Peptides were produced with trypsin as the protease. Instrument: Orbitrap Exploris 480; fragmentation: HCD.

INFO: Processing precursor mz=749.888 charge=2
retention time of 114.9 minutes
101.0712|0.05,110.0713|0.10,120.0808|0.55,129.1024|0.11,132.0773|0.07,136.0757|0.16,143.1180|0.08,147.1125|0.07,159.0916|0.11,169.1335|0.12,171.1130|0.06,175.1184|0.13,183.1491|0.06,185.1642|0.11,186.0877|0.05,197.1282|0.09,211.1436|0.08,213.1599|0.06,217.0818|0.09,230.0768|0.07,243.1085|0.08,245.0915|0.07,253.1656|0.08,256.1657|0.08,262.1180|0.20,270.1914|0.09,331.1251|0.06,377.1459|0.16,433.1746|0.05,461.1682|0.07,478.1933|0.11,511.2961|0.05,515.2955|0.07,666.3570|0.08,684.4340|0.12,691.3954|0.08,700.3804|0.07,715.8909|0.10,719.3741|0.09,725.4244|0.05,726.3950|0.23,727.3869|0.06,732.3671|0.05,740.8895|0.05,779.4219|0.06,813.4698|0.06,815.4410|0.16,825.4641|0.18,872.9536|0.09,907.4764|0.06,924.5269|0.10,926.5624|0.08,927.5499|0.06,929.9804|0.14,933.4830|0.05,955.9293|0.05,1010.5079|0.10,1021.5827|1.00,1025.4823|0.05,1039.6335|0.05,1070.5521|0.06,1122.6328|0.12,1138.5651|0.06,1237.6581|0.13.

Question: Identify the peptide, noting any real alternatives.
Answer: FNDTPVVTFGVFR
How sure: 0.99

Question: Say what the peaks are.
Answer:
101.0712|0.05 ?,110.0713|0.10 ?,120.0808|0.55 F immonium,129.1024|0.11 ?,132.0773|0.07 ?,136.0757|0.16 ?,143.1180|0.08 ?,147.1125|0.07 ?,159.0916|0.11 ?,169.1335|0.12 internal-PV-CO,171.1130|0.06 ?,175.1184|0.13 y1,183.1491|0.06 ?,185.1642|0.11 ?,186.0877|0.05 ?,197.1282|0.09 internal-PV,211.1436|0.08 ?,213.1599|0.06 ?,217.0818|0.09 internal-DT,230.0768|0.07 internal-ND,243.1085|0.08 ?,245.0915|0.07 b2-NH3,253.1656|0.08 ?,256.1657|0.08 ?,262.1180|0.20 b2,270.1914|0.09 ?,331.1251|0.06 internal-NDT,377.1459|0.16 b3,433.1746|0.05 ?,461.1682|0.07 b4-NH3,478.1933|0.11 b4,511.2961|0.05 y9^2,515.2955|0.07 ?,666.3570|0.08 ?,684.4340|0.12 ?,691.3954|0.08 ?,700.3804|0.07 ?,715.8909|0.10 ?,719.3741|0.09 ?,725.4244|0.05 ?,726.3950|0.23 y6,727.3869|0.06 ?,732.3671|0.05 ?,740.8895|0.05 p-H2O^2,779.4219|0.06 ?,813.4698|0.06 ?,815.4410|0.16 ?,825.4641|0.18 y7,872.9536|0.09 ?,907.4764|0.06 ?,924.5269|0.10 y8,926.5624|0.08 ?,927.5499|0.06 ?,929.9804|0.14 ?,933.4830|0.05 ?,955.9293|0.05 ?,1010.5079|0.10 ?,1021.5827|1.00 y9,1025.4823|0.05 ?,1039.6335|0.05 ?,1070.5521|0.06 ?,1122.6328|0.12 y10,1138.5651|0.06 ?,1237.6581|0.13 y11.
Looks chimeric with: IVHGGQVFDGPVLLEPEVVLK [z=3] - 147.1125 -> y1 | 213.1599 -> b2 | 684.4340 -> y6 | 813.4698 -> y7 | 926.5624 -> y8 | 1010.5079 -> b10 | 1039.6335 -> y9